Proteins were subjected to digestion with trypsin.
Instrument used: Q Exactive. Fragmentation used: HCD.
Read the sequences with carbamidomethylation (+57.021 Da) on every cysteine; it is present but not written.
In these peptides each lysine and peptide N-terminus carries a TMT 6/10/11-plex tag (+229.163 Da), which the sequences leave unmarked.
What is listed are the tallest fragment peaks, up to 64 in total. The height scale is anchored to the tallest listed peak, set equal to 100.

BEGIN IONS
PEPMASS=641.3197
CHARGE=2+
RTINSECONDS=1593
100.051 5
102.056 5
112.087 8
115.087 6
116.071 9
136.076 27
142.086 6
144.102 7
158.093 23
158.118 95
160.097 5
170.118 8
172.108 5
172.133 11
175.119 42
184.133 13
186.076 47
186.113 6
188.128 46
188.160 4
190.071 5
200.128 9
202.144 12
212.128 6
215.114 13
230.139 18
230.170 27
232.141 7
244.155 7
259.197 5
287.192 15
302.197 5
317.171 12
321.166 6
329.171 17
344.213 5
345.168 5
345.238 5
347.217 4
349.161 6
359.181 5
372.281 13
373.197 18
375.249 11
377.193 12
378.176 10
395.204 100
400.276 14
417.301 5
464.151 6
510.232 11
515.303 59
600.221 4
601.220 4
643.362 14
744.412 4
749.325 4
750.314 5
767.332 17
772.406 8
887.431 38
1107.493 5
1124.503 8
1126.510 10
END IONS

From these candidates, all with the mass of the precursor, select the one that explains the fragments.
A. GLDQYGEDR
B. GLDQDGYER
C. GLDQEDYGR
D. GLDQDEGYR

GLDQEDYGR, choice C. Looking at matched b and y ions, we get 6 for A, 6 for B, 11 for C and 8 for D.

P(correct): 0.99
Marked peaks:
175.119 y1
232.141 y2
395.204 y3
510.232 y4
767.332 y6
287.192 b1
400.276 b2
515.303 b3
643.362 b4
772.406 b5
887.431 b6
158.093 y1-NH3
215.114 y2-NH3
377.193 y3-H2O
378.176 y3-NH3
749.325 y6-H2O
259.197 a1
372.281 a2
744.412 a5
102.056 E immonium
112.087 R-NH3 immonium
136.076 Y immonium
230.170 whole tag